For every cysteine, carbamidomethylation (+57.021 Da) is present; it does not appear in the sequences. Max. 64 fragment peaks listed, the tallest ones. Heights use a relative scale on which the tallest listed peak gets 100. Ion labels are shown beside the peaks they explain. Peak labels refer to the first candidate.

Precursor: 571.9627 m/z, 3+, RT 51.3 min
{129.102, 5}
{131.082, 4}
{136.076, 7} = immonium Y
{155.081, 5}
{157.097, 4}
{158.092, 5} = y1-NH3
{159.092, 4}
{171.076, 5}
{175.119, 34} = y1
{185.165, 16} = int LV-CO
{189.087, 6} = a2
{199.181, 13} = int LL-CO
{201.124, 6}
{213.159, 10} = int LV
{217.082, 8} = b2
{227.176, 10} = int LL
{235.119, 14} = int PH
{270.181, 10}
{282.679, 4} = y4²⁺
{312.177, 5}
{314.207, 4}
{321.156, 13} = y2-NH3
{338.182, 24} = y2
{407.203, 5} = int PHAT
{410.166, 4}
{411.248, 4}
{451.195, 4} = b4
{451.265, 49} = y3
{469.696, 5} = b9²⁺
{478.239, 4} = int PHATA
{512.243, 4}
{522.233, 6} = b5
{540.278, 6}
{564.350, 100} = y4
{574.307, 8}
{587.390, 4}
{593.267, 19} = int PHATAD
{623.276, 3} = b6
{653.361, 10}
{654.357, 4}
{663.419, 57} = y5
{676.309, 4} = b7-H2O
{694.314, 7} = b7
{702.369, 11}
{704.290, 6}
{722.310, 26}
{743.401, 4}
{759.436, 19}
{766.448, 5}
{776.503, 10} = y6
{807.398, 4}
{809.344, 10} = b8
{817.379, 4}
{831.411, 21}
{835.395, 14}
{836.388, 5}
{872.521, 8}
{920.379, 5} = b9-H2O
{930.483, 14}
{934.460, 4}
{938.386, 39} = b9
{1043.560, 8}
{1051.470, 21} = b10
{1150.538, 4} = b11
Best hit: TDPHATADELVLLYR (0.99)
Modified residues: none; Molecular formula: C76H120N20O25; Calculated monoisotopic mass: 1712.8733 Da; Precursor mass error: -4.1 ppm; Share of listed intensity explained: 67%; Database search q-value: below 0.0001; Source protein: Type III pantothenate kinase (coaX, Q0RB90); Residues: 30-44; Organism: Frankia alni; Observed mass: 1712.866 Da
Likely co-fragmented peptide: QAGTSLLLVEQYVHR/3 at m/z 571.98, with 312.18 -> y2; 411.25 -> y3; 574.31 -> y4; 702.37 -> y5; 831.41 -> y6; 930.48 -> y7; 1043.56 -> y8

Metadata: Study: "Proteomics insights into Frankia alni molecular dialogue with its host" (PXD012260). Sample from Frankia alni ACN14a. The sample: strain: ACN14a. Cleaved with trypsin. The instrument in this experiment was Q Exactive.